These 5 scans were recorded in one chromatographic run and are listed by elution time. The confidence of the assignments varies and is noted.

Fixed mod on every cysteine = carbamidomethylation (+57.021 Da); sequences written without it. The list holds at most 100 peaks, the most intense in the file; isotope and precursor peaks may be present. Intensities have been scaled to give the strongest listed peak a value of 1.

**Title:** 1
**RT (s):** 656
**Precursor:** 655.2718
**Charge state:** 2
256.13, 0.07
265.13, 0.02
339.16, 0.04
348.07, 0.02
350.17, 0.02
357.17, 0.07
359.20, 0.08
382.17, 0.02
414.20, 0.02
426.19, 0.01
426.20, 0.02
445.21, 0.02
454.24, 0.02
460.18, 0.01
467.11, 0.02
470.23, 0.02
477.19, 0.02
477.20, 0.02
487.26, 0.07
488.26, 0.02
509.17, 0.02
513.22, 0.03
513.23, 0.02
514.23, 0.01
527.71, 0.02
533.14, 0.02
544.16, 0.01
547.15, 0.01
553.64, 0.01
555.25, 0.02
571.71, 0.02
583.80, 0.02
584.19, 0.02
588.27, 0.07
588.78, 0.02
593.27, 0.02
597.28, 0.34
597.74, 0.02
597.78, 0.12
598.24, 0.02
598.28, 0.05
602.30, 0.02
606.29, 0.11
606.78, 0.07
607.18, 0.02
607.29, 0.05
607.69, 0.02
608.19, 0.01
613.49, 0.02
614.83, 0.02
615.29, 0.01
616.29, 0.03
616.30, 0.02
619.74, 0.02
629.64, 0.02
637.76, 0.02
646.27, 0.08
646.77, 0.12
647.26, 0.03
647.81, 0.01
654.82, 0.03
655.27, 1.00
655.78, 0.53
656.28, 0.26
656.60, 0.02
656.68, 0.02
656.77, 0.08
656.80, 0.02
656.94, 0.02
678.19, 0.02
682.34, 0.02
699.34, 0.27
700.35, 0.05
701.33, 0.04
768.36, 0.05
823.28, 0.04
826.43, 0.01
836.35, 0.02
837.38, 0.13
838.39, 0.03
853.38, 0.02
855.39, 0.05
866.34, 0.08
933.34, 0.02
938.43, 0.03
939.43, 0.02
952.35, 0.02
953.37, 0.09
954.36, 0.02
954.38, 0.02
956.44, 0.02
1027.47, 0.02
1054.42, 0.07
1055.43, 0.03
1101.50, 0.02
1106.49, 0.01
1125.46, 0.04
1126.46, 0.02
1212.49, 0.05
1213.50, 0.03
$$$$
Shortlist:
1) PSATSS[Phospho]PDQPSR 99%
Matched peaks: 359.20 [y3+]; 487.26 [y4+]; 602.30 [y5+]; 699.34 [y6+]; 350.17 [y6++]; 866.34 [y7+]; 953.37 [y8+]; 477.19 [y8++]; 1054.42 [y9+]; 527.71 [y9++]; 1125.46 [y10+]; 1212.49 [y11+]; 256.13 [b3+]; 357.17 [b4+]; 823.28 [b8+]; 470.23 [y4-NH3+]; 768.36 [y7-H3PO4+]; 855.39 [y8-H3PO4+]; 956.44 [y9-H3PO4+]; 1027.47 [y10-H3PO4+]; 597.74 [y11-H2O++]; 339.16 [b4-H2O+]; 426.20 [b5-H2O+]; 513.23 [b6-H3PO4+]; 853.38 [b9-H3PO4+]; 933.34 [b9-H2O+]; 606.29 [parent-H3PO4++]; 646.27 [parent-H2O++]; 646.77 [parent-NH3++]; 655.27 [parent++]; 488.26 [y4+ isotope]; 514.23 [b6-H3PO4+ isotope]; 598.24 [y11-H2O++ isotope]; 655.78 [parent++ isotope]; 656.28 [parent++ 2nd isotope]; 700.35 [y6+ isotope]; 954.38 [y8+ isotope]; 1055.43 [y9+ isotope]; 1126.46 [y10+ isotope]; 1213.50 [y11+ isotope]

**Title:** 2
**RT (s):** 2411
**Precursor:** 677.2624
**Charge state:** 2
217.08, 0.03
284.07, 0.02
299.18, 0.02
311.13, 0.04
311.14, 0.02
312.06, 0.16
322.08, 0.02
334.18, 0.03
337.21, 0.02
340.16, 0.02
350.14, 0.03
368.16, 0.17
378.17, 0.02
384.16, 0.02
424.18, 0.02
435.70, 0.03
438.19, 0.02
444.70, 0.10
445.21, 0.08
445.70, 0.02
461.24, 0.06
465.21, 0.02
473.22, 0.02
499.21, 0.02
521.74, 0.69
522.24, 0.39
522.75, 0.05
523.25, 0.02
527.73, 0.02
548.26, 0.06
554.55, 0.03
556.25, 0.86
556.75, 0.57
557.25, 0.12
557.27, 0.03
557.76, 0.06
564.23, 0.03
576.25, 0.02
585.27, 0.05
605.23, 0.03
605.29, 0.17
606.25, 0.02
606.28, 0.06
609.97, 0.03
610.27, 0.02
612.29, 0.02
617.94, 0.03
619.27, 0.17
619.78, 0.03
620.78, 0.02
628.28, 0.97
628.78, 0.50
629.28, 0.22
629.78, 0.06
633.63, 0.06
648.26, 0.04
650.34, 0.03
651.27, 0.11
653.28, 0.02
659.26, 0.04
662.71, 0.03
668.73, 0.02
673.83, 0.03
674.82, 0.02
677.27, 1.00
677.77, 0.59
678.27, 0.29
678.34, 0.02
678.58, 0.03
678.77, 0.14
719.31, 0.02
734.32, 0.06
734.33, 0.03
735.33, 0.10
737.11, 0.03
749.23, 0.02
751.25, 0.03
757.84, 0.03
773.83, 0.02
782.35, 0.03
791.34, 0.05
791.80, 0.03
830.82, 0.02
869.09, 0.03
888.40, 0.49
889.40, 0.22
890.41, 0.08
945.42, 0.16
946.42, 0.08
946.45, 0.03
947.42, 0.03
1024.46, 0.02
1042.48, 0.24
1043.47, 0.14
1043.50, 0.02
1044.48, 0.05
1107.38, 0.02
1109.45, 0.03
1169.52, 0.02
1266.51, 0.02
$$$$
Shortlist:
1) SGS[Phospho]PGPGEGSAGGEK 95%
Matched peaks: 461.24 [y5+]; 548.26 [y6+]; 605.29 [y7+]; 734.33 [y8+]; 888.40 [y10+]; 444.70 [y10++]; 945.42 [y11+]; 473.22 [y11++]; 1042.48 [y12+]; 521.74 [y12++]; 1266.51 [y14+]; 312.06 [b3+]; 435.70 [y10-H2O++]; 1024.46 [y12-H2O+]; 556.25 [y13-H3PO4++]; 311.13 [b4-H3PO4+]; 368.16 [b5-H3PO4+]; 465.21 [b6-H3PO4+]; 651.27 [b8-H3PO4+]; 1109.45 [b14-H3PO4+]; 628.28 [parent-H3PO4++]; 677.27 [parent++]; 438.19 [PGPGE internal]; 499.21 [PGEGSA internal]; 445.21 [y10++ isotope]; 522.24 [y12++ isotope]; 522.75 [y12++ 2nd isotope]; 523.25 [y12++ 3rd isotope]; 556.75 [y13-H3PO4++ isotope]; 557.25 [y13-H3PO4++ 2nd isotope]; 628.78 [parent-H3PO4++ isotope]; 629.28 [parent-H3PO4++ 2nd isotope]; 629.78 [parent-H3PO4++ 3rd isotope]; 677.77 [parent++ isotope]; 678.27 [parent++ 2nd isotope]; 678.77 [parent++ 3rd isotope]; 889.40 [y10+ isotope]; 890.41 [y10+ 2nd isotope]; 946.42 [y11+ isotope]; 947.42 [y11+ 2nd isotope]; 1043.47 [y12+ isotope]; 1044.48 [y12+ 2nd isotope]

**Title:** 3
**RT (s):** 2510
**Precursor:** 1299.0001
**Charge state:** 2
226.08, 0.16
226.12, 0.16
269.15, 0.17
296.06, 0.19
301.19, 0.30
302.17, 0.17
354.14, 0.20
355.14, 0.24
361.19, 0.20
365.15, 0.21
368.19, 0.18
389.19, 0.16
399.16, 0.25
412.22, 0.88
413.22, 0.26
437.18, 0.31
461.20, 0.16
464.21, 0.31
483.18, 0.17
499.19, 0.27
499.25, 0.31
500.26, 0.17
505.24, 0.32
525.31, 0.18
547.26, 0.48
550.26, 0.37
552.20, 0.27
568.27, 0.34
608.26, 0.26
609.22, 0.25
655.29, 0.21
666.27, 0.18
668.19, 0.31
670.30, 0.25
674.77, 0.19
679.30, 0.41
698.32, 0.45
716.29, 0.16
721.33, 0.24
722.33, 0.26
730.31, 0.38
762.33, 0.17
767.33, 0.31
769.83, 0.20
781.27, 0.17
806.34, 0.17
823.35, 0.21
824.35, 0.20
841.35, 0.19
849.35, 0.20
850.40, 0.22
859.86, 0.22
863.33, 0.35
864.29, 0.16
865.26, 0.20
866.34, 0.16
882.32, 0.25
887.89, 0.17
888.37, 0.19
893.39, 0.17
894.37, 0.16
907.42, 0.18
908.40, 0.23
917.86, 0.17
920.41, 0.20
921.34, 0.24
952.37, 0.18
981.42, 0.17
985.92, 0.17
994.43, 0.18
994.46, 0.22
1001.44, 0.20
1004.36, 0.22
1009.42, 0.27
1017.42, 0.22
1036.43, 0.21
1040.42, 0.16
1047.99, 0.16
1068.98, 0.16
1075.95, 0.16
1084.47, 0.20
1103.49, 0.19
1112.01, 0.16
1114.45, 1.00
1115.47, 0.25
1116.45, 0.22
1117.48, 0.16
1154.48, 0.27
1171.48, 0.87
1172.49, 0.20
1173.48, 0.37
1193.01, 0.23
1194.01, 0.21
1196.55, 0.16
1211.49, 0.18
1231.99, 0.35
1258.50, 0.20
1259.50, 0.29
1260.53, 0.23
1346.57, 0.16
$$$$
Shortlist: no reliable match

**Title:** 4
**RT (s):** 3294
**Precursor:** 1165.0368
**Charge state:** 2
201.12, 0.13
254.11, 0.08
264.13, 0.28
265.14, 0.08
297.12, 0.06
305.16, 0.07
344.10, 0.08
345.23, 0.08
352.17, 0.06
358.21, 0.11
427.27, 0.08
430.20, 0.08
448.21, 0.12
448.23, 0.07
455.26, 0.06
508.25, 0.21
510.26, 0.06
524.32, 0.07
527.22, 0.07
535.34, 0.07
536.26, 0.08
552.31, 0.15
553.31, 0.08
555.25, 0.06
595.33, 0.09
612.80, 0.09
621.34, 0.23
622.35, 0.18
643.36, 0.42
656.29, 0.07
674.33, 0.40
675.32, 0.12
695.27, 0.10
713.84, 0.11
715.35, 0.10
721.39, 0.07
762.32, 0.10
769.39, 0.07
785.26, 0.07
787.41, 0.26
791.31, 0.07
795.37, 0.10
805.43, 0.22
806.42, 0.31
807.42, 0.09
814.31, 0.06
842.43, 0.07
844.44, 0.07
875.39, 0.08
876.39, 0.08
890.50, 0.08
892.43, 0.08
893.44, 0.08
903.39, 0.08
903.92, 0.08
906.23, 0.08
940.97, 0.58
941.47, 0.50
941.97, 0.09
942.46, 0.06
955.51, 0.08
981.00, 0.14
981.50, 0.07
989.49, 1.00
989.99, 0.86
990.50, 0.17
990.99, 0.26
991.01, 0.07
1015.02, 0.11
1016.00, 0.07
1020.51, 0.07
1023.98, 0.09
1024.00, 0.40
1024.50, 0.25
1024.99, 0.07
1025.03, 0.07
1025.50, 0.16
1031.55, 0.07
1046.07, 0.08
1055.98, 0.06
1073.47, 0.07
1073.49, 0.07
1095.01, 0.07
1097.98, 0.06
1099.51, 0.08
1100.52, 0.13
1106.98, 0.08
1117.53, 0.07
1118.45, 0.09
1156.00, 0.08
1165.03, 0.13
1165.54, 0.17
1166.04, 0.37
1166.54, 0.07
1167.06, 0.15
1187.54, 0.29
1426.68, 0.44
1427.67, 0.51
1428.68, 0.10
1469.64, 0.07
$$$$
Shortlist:
1) PSS[Phospho]PPPFLPAASEEAEPAEGLR 85%
2) PS[Phospho]SPPPFLPAASEEAEPAEGLR 10%
The doubt is over which residue is modified.
Matched peaks under the best match: 345.23 [y3+]; 842.43 [y8+]; 1100.52 [y10+]; 1187.54 [y11+]; 1426.68 [y14+]; 713.84 [y14++]; 892.43 [y17++]; 940.97 [y18++]; 989.49 [y19++]; 903.39 [b8+]; 981.00 [y19-NH3++]; 1024.00 [y20-H3PO4++]; 254.11 [b3-H3PO4+]; 448.21 [b5-H3PO4+]; 805.43 [b8-H3PO4+]; 1469.64 [b14-H2O+]; 1165.03 [parent++]; 358.21 [PFL internal]; 455.26 [PPFL internal]; 941.47 [y18++ isotope]; 941.97 [y18++ 2nd isotope]; 981.50 [y19-NH3++ isotope]; 989.99 [y19++ isotope]; 990.50 [y19++ 2nd isotope]; 991.01 [y19++ 3rd isotope]; 1024.50 [y20-H3PO4++ isotope]; 1165.54 [parent++ isotope]; 1166.04 [parent++ 2nd isotope]; 1166.54 [parent++ 3rd isotope]; 1427.67 [y14+ isotope]; 1428.68 [y14+ 2nd isotope]

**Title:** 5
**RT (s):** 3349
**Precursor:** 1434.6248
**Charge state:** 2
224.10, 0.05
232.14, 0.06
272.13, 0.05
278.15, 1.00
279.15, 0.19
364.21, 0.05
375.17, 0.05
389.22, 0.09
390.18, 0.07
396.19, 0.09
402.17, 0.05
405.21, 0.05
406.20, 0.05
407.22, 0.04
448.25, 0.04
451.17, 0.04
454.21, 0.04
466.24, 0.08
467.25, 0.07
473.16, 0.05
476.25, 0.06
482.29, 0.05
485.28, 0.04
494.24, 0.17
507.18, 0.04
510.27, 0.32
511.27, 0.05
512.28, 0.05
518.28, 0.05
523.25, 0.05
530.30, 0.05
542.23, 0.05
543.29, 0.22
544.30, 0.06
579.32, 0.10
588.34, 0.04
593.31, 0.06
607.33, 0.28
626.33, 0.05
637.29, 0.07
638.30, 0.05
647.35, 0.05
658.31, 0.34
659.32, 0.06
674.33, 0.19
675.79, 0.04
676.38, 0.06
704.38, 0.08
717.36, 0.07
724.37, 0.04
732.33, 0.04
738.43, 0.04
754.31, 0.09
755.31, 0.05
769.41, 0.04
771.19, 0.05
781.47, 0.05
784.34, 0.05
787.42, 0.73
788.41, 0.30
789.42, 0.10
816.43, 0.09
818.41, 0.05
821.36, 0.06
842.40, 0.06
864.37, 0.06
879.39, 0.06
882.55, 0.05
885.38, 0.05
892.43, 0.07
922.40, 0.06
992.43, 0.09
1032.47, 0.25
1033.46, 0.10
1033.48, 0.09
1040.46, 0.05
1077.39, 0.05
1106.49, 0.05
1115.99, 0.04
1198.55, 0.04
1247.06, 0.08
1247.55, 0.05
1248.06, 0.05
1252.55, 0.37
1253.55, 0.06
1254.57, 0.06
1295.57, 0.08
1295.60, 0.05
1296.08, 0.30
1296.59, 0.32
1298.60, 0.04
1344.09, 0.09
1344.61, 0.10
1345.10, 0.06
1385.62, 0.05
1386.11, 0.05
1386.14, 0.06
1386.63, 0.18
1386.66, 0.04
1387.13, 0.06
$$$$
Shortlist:
1) T[Phospho]PPPPAMIPMGPAYN[Deamidated]GYPGGYPGDVDR 90%
Matched peaks: 389.22 [y3+]; 658.31 [y6+]; 821.36 [y7+]; 1032.47 [y10+]; 1252.55 [y12+]; 992.43 [y19++]; 1198.55 [y23++]; 1247.06 [y24++]; 1295.60 [y25++]; 1344.09 [y26++]; 885.38 [b8+]; 272.13 [y2-H2O+]; 675.79 [y13-NH3++]; 1040.46 [y20-NH3++]; 278.15 [b3-H3PO4+]; 543.29 [b6-H3PO4+]; 674.33 [b7-H3PO4+]; 754.31 [b7-H2O+]; 787.42 [b8-H3PO4+]; 1385.62 [parent-H3PO4++]; 375.17 [GYPG internal]; 454.21 [PMGPA internal]; 494.24 [PPPAM internal]; 510.27 [PPAMI internal]; 279.15 [b3-H3PO4+ isotope]; 511.27 [PPAMI internal isotope]; 544.30 [b6-H3PO4+ isotope]; 755.31 [b7-H2O+ isotope]; 788.41 [b8-H3PO4+ isotope]; 789.42 [b8-H3PO4+ 2nd isotope]; 1253.55 [y12+ isotope]

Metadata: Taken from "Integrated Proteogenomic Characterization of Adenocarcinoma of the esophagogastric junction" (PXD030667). The biological material was derived from Homo sapiens. Proteins were digested with trypsin. Data acquired on autoflex.